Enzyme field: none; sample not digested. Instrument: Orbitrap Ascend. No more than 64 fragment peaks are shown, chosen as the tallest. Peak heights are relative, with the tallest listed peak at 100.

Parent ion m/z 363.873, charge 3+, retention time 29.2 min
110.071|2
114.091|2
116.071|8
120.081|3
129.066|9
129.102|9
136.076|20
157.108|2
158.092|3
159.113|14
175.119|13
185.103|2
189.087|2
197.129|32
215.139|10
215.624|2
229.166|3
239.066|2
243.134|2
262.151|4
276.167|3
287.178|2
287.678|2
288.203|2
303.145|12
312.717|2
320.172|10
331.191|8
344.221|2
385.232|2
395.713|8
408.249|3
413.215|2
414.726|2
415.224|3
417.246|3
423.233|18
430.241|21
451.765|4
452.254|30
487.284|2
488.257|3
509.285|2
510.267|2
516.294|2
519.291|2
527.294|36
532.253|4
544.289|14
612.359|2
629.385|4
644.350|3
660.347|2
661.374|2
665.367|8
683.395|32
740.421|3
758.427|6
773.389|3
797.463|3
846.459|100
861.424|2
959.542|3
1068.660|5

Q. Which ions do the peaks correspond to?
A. y1-H2O at 157.108, y1-NH3 at 158.092, a2 at 159.113, y1 at 175.119, y2 at 262.151, y6^2+ at 331.191, y7^2+ at 395.713, y8^2+ at 452.254, y4-NH3 at 488.257, y6-NH3 at 644.350, y6 at 661.374, y7-NH3 at 773.389

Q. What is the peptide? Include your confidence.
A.
1. SVIEGVSRSR	99%
Probably mixed in: EIYRPPASR (3+, m/z 363.53): b2 at 243.134, y4 at 430.241, y5 at 527.294, y6 at 683.395, y7 at 846.459, y8 at 959.542